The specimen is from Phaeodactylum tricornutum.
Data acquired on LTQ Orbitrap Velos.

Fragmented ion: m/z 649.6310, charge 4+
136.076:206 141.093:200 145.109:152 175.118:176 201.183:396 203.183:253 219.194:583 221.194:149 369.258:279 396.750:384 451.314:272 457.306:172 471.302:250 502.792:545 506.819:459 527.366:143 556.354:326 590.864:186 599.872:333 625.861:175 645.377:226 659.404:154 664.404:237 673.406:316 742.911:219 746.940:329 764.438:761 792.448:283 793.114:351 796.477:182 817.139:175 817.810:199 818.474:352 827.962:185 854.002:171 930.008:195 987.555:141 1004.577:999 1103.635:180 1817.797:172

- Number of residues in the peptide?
  15 residues in total.

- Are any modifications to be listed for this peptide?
  Yes. The peptide carries the following: an iTRAQ 8-plex tag on the N-terminus, an iTRAQ 8-plex tag on K1 and an iTRAQ 8-plex tag on K12.

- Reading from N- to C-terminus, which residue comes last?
  Arginine, R.

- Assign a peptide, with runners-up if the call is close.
  [iTRAQ8plex]-K[iTRAQ8plex]GFAVSFFVPDK[iTRAQ8plex]NAR, 99%

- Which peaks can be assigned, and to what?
  y1+ +R = 175.118; y4++ +K[iTRAQ8plex]NA = 396.750; y6+ +PD = 1004.577; y6++ = 502.792; y7+ +V = 1103.635; y8++ +F = 625.861; y10++ +SF = 742.911; y11++ +V = 792.448; y12++ +A = 827.962; y14++ +GF = 930.008; b1++ +[iTRAQ8plex]-K[iTRAQ8plex] = 369.258; b3++ +GF = 471.302; b4++ +A = 506.819; b5++ +V = 556.354; b6++ +S = 599.872; b7++ +F = 673.406; b8++ +F = 746.940; b9++ +V = 796.477; y6-NH3+ = 987.555; b6-H2O++ = 590.864; b7-H2O++ = 664.404; precursor-NH3++++ = 645.377